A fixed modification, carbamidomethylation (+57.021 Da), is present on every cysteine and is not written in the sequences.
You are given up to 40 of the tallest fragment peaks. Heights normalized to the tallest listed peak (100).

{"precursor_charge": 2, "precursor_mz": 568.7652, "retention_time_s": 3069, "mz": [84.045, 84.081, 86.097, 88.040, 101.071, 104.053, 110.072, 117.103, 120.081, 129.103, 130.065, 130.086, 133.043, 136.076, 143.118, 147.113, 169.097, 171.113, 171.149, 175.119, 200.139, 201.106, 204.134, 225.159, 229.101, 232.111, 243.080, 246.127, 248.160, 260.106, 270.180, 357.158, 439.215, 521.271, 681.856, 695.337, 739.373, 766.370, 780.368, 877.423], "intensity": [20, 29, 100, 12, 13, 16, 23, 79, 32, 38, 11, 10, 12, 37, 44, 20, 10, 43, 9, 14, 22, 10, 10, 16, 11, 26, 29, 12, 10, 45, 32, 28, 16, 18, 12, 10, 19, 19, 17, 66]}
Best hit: VCPMQWSTK
ID confidence: 99%
Also possible: none
Mods: only the fixed ones | Error: +0.4 ppm | Species: Dicentrarchus labrax | Measured neutral mass: 1135.516 Da
Peaks accounted for:
| m/z | ion |
|---|---|
| 84.045 | imm. Q-NH3 |
| 84.081 | imm. K-NH3 |
| 101.071 | imm. Q |
| 104.053 | imm. M |
| 129.103 | y1-H2O |
| 130.086 | y1-NH3 |
| 133.043 | imm. C(cam) |
| 147.113 | y1 |
| 232.111 | a2 |
| 248.160 | y2 |
| 260.106 | b2 |
| 357.158 | b3 |
| 439.215 | y7(2+) |
| 521.271 | y4 |
| 780.368 | y6 |
| 877.423 | y7 |

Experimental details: Sample: Dicentrarchus labrax. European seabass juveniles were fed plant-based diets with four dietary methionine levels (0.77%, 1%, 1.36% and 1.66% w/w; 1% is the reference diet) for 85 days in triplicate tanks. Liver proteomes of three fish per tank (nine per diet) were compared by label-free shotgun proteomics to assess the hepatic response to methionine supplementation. Sample conditions: material: liver; time: 85 days of feeding. The protein sample was treated with trypsin for digestion. Analysis was carried out on Q Exactive.